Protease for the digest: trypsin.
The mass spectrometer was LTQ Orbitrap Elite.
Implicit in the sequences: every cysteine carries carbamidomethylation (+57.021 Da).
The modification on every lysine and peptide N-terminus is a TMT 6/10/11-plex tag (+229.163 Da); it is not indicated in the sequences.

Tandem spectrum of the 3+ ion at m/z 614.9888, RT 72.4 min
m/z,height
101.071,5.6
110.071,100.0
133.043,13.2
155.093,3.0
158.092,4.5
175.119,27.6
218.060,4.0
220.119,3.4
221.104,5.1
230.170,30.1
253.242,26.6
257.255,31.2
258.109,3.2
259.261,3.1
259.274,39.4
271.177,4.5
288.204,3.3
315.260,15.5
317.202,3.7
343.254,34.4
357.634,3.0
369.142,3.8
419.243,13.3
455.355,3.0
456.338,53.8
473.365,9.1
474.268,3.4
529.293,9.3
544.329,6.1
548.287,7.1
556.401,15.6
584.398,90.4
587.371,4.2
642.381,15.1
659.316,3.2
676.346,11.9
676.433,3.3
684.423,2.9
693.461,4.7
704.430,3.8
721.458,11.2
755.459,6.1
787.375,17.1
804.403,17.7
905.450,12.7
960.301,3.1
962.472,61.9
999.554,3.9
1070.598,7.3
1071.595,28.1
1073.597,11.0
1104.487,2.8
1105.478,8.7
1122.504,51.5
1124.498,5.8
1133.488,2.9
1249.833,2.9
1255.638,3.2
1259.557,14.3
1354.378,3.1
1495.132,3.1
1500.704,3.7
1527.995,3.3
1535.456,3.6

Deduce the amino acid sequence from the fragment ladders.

A precursor at m/z 614.9888 with charge 3+ means a neutral mass of 1841.945 Da.

In the y series, reading runs from the C-terminus and begins at water plus a proton (19.018):
y1 175.119: +156.101 = R
y2 288.204: +113.085 = L/I
y3 419.243: +131.039 = M
y4 548.287: +129.044 = E
y5 676.346: +128.059 = Q
y6 804.403: +128.057 = Q
y7 905.450: +101.047 = T
y8 962.472: +57.022 = G
y9 1122.504: +160.032 = C(+57.02)
y10 1259.557: +137.053 = H
y12 1500.704: +241.147 = a gap that may be L/I + Q (this step gives no order)
Subtracting the last y ion from MH+: 342.25 = L/I with the terminal +229.16

b series (read from the N-terminus; start 1.007, a proton):
b1 343.254: +342.247 = L/I with the terminal +229.16
b2 456.338: +113.084 = L/I
b3 584.398: +128.060 = Q
b4 721.458: +137.060 = H

For the matched peptide, IIQHCGTQQEMLR, the calculated mass is 1841.944 Da. These steps cannot tell L from I.

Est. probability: 99%
Peak labels:
101.071  imm Q
110.071  imm H
133.043  imm C(cam)
158.092  y1-NH3
175.119  y1
218.060  internal CG
230.170  whole tag
258.109  internal QE
271.177  y2-NH3
288.204  y2
315.260  a1
343.254  b1
419.243  y3
456.338  b2
548.287  y4
556.401  a3
584.398  b3
659.316  y5-NH3
676.346  y5
693.461  a4
704.430  b4-NH3
721.458  b4
787.375  y6-NH3
804.403  y6
905.450  y7
962.472  y8
1104.487  y9-H2O
1105.478  y9-NH3
1122.504  y9
1259.557  y10
1500.704  y12